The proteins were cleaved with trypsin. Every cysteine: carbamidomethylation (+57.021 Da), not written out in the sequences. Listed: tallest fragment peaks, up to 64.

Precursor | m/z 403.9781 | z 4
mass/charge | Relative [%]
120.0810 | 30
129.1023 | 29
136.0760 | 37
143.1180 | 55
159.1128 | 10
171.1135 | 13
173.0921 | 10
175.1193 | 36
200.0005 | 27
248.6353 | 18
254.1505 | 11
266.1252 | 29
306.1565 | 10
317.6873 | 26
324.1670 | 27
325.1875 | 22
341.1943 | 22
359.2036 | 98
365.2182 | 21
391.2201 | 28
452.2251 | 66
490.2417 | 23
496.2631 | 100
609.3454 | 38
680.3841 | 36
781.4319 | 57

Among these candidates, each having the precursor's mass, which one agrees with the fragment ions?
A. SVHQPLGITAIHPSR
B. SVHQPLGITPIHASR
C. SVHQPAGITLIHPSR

Answer: A

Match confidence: 99%
Peak assignments: internal LG-CO (143.1180), a2 (159.1128), internal LG (171.1135), internal TA (173.0921), y1 (175.1193), y4++ (248.6353), internal HQ (266.1252), b3-H2O (306.1565), b3 (324.1670), y3-H2O (341.1943), y3 (359.2036), y7++ (391.2201), b4 (452.2251), y4 (496.2631), y5 (609.3454), y6 (680.3841), y7 (781.4319)